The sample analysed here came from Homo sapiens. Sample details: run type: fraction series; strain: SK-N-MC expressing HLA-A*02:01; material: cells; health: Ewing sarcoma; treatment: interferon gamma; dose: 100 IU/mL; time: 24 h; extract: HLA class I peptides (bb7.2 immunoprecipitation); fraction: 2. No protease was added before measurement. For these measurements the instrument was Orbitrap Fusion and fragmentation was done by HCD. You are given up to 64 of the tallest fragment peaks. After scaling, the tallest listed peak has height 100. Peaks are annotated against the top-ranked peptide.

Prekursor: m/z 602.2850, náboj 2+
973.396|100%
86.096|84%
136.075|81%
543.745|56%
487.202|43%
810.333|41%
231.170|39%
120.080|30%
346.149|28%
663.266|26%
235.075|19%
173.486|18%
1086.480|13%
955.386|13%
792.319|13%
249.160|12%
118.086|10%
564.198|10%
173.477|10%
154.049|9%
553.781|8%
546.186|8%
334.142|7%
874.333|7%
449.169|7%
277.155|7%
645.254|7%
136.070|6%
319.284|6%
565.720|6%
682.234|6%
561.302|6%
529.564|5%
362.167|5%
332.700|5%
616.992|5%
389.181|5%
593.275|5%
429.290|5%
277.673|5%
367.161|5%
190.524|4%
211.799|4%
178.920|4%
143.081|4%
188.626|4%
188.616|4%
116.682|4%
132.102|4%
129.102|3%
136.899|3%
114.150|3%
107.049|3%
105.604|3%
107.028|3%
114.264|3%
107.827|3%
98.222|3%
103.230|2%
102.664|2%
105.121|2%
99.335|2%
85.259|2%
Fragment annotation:
ion	m/z
y1 +V	118.086
y2 +I	231.170
b2 +SM(ox)	235.075
b3 +V	334.142
b4 +D	449.169
b5 +D	564.198
b6 +V	663.266
b7 +F	810.333
b8 +Y	973.396
b9 +I	1086.480
b5-18	546.186
b6-18	645.254
b7-18	792.319
b8-18	955.386
prec-18^2	593.275
internal YI-28	249.160
internal YI	277.155
Imm-L/I	86.096
Imm-F	120.080
Imm-Y	136.075
Suggested sequence: SM(ox)VDDVFYIV [near certain]
PTMs: oxidation on M2
Molecular formula: C55H82N10O18S
Monoisotopic mass: 1202.5529 Da
Precursor mass error: +2.1 ppm
Intensity explained: 63%
Backbone bonds with an ion: 8 of 9
Taxon: Homo sapiens